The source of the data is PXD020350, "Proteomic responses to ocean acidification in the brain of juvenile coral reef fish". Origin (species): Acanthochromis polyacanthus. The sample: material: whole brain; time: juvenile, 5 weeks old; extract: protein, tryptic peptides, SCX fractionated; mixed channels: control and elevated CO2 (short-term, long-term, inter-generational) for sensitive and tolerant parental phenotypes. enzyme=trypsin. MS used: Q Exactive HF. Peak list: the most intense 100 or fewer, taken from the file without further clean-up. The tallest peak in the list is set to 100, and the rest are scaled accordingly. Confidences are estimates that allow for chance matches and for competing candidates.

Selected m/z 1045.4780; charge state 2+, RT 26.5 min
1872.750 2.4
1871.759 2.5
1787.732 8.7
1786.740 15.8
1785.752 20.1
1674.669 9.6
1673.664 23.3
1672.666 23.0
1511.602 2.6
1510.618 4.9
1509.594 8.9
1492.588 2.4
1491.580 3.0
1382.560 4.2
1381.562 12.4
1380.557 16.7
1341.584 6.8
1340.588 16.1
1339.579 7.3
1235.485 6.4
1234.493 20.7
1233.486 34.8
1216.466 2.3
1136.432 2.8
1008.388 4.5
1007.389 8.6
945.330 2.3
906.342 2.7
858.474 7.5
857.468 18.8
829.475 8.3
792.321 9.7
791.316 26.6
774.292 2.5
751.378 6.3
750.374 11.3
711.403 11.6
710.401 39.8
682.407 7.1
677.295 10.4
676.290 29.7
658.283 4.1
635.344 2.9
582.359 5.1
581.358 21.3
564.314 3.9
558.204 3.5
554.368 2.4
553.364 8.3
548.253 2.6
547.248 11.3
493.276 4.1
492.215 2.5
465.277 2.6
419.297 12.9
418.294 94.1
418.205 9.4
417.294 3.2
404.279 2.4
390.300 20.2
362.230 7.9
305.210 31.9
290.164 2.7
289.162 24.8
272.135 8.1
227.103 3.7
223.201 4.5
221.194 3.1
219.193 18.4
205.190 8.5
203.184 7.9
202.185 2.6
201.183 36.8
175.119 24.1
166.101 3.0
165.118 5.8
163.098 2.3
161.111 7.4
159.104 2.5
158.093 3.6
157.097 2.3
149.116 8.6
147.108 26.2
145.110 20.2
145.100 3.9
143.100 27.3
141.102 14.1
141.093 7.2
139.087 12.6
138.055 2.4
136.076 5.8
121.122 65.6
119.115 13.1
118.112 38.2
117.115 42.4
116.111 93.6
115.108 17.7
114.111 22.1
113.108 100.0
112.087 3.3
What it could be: {"(itraq8)-IYEFPETDDEEENR": "99%"}
Theoretical neutral mass: 2088.9431 Da
Mass error: -0.8 ppm
Matched intensity: 74%
Backbone bonds with an ion: 13 of 13
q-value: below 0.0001
Order not shown by the fragments: none
Peak labels:
mz,ion
112.09,Imm-R-17
113.11,tag reporter
114.11,tag reporter
115.11,tag reporter
116.11,tag reporter
117.12,tag reporter
118.11,tag reporter
119.12,tag reporter
121.12,tag reporter
136.08,Imm-Y
158.09,y(1)-17
175.12,y(1)
227.10,internal PE
272.14,y(2)-17
289.16,y(2)
290.16,y(2)+i
305.21,tag ion
390.30,a(1)
418.21,y(3)
418.29,b(1)
419.30,b(1)+i
547.25,y(4)
548.25,y(4)+i
553.36,a(2)
554.37,a(2)+i
558.20,internal PETDD
581.36,b(2)
582.36,b(2)+i
658.28,y(5)-18
676.29,y(5)
677.30,y(5)+i
682.41,a(3)
710.40,b(3)
711.40,b(3)+i
774.29,y(6)-17
791.32,y(6)
792.32,y(6)+i
829.48,a(4)
857.47,b(4)
858.47,b(4)+i
906.34,y(7)
1007.39,y(8)
1008.39,y(8)+i
1136.43,y(9)
1216.47,y(10)-17
1233.49,y(10)
1234.49,y(10)+i
1380.56,y(11)
1381.56,y(11)+i
1382.56,y(11)+2i
1491.58,y(12)-18
1492.59,y(12)-18+i
1509.59,y(12)
1672.67,y(13)
1673.66,y(13)+i
1674.67,y(13)+2i